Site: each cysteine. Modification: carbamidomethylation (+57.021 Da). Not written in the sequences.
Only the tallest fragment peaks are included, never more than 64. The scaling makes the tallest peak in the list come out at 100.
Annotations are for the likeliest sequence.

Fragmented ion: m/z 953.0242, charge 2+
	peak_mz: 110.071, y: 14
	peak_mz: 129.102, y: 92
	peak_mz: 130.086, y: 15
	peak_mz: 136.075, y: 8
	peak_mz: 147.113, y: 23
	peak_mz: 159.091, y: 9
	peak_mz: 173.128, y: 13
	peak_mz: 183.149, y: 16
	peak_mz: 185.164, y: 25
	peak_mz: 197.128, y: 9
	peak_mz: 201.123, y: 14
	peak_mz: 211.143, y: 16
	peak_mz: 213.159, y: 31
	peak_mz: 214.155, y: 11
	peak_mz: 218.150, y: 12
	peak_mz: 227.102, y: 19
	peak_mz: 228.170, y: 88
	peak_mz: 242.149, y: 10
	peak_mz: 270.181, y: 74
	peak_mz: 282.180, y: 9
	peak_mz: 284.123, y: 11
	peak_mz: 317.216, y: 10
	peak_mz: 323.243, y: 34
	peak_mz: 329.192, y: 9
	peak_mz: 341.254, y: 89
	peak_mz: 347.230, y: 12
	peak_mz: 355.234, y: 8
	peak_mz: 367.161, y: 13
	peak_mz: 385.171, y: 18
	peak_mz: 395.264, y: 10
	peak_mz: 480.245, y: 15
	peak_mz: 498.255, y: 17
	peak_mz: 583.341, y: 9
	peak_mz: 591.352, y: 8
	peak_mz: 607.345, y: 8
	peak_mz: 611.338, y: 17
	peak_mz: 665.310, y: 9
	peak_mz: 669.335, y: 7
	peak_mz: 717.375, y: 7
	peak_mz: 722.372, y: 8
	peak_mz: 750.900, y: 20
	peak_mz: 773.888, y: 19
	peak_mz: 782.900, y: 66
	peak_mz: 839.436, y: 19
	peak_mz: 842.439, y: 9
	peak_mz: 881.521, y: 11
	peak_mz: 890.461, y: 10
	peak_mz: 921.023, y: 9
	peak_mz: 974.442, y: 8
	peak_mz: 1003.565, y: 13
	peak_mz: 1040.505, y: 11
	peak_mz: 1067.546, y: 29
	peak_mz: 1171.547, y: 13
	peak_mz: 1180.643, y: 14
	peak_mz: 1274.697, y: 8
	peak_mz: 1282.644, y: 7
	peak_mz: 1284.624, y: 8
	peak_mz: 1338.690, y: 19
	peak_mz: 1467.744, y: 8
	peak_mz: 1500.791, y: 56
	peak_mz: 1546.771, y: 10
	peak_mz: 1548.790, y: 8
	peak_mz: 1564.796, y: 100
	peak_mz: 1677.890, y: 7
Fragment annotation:
147.11	y1
347.23	y3
607.35	y5
722.37	y6
1067.55	y9
1180.64	y10
1338.69	y12
1467.74	y13
1564.80	y14
782.90	y14(2+)
1677.89	y15
839.44	y15(2+)
228.17	b2
341.25	b3
129.10	y1-H2O
130.09	y1-NH3
890.46	y8-CH4SO
1274.70	y12-CH4SO
1500.79	y14-CH4SO
1546.77	y14-H2O
750.90	y14-CH4SO(2+)
773.89	y14-H2O(2+)
211.14	b2-NH3
323.24	b3-H2O
583.34	b11-H2O(2+)
921.02	precursor-CH4SO(2+)
173.13	internal TV-CO
201.12	internal TV
227.10	internal PE
284.12	internal PEG
385.17	internal PEGT
498.26	internal PEGTI
611.34	internal PEGTIL
Sequence: VKIPEGTILTMDM(ox)LTVK
Probability: 0.60
Runners-up: VKIPEGTILTM(ox)DMLTVK [0.35]
Too few site-determining ions to place the modification firmly.
From protein: N-acetylneuraminate-9-phosphate synthase (NANS, Q9NR45)
Position in protein: 299-315
Protein's organism: Homo sapiens
Measured neutral mass: 1904.034 Da

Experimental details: Source species: Homo sapiens. Digestion enzyme: trypsin. Fragmentation was done with HCD.